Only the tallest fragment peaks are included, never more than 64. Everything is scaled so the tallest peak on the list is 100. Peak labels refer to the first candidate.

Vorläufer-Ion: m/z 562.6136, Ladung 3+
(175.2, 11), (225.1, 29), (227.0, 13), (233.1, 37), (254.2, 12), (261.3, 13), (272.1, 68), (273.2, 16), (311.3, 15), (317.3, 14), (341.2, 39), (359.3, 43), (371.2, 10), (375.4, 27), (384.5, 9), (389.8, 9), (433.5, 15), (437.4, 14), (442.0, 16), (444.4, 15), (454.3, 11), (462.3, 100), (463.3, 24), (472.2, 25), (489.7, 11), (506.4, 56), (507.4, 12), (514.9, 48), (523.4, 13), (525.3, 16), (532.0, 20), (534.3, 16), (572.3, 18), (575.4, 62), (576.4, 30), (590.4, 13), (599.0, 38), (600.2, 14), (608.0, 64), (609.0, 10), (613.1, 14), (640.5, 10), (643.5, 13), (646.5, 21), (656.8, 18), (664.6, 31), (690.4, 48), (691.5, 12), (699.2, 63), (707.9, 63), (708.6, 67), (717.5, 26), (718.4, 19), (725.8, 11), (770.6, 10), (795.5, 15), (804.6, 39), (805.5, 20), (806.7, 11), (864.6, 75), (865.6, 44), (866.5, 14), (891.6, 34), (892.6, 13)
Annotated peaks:
175.2 y1 +R
375.4 y3 +SL
462.3 y4 +S
575.4 y5 +L
690.4 y6 +D
804.6 y7 +N
891.6 y8 +S
514.9 y9^2+ +H
608.0 y11^2+ +VS
664.6 y12^2+ +L
707.9 y13^2+ +S
272.1 b2 +C[Pyro-carbamidomethyl]K
359.3 b3 +S
472.2 b4 +L
795.5 b7 +VSH
442.0 b8^2+ +S
613.1 b11^2+ +NDL
254.2 b2-H2O
341.2 b3-H2O
454.3 b4-H2O
444.4 y4-H2O or a4
463.3 y4 13C
576.4 y5 13C
691.5 y6 13C
805.5 y7 13C
892.6 y8 13C
Rank 1: C[Pyro-carbamidomethyl]KSLVSHSNDLSSLR
P(correct): 75%
Could also be: something else, 25%

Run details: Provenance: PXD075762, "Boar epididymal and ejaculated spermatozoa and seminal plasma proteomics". Sample: Sus scrofa domesticus. Recorded for this sample: strain: Pietrain; material: epididymal spermatozoa; health: mature fertile; fraction: gel band 16; extract: SDS extraction, SDS-PAGE in-gel tryptic digest. Enzyme used for proteolysis: trypsin. Peptides were fragmented with CID and the spectra were recorded on LTQ Orbitrap Velos. Fragment tolerance: 0.5 m/z.